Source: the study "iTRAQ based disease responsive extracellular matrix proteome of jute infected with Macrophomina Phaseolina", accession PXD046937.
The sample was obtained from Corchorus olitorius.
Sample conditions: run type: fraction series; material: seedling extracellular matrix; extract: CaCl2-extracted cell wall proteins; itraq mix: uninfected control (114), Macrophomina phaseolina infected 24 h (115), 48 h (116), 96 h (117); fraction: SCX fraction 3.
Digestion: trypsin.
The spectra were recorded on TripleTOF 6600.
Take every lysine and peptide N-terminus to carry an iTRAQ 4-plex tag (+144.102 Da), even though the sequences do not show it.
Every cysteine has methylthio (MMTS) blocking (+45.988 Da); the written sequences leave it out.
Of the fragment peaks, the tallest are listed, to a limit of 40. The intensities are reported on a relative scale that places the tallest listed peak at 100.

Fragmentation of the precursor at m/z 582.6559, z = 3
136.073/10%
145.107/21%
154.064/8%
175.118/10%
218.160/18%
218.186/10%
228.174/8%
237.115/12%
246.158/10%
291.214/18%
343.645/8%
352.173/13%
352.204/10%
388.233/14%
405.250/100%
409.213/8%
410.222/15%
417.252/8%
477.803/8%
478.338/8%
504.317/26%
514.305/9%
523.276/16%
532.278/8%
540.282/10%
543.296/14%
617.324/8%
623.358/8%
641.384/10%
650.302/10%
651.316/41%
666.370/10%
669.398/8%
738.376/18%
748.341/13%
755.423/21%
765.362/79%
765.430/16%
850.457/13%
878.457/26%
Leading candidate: TYNQNLINHVNK (0.99)
Mods: only the fixed ones; Elemental formula: C71[13C]6H124N22[15N]2O22; Calculated monoisotopic mass: 1744.9464 Da; Share of listed intensity explained: 48%; Bonds covered: 9 of 11; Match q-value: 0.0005; Protein match: glucan endo-1,3-beta-D-glucosidase (COLO4_21320, A0A1R3IU39); Residues: 265-276; Organism: Corchorus olitorius
Peak assignments:
ion	m/z
imm. Y	136.073
intact tag	145.107
a1	218.160
b1	246.158
y1	291.214
y2-17	388.233
b2	409.213
y3	504.317
y4	641.384
b4	651.316
b5-17	748.341
y5	755.423
b5	765.362
a6	850.457
b6	878.457